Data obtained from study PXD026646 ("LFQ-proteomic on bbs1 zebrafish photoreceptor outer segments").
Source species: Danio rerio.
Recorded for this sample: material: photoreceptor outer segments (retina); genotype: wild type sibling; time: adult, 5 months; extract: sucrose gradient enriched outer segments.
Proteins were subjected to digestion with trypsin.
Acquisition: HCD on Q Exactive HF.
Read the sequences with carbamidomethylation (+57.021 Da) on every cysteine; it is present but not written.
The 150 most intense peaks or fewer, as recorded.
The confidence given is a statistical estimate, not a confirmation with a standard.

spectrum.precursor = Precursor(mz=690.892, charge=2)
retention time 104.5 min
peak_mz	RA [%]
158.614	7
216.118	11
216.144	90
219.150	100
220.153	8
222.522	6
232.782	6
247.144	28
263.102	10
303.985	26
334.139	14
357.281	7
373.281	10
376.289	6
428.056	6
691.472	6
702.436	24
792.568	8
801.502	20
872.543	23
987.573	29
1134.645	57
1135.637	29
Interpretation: FVFDAVTDIIIK
Assignment confidence: firm
PTMs: none; Elemental formula: C67H105N13O18; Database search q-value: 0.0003; From protein: Guanine nucleotide-binding protein (G protein), alpha transducing activity polypeptide 1 (gnat1, Q90WX6); Location: 330-341; Taxon: Danio rerio; Residues the ladder does not order: F1-V2, T7-I9, I10-K12
Peak assignments:
373.28  y3+ +IIK
702.44  y6+ +TDI
801.50  y7+ +V
872.54  y8+ +A
987.57  y9+ +D
1134.65  y10+ +F
247.14  b2+ +FV
219.15  a2+
263.10  internal FD
334.14  internal FDA
220.15  a2+ isotope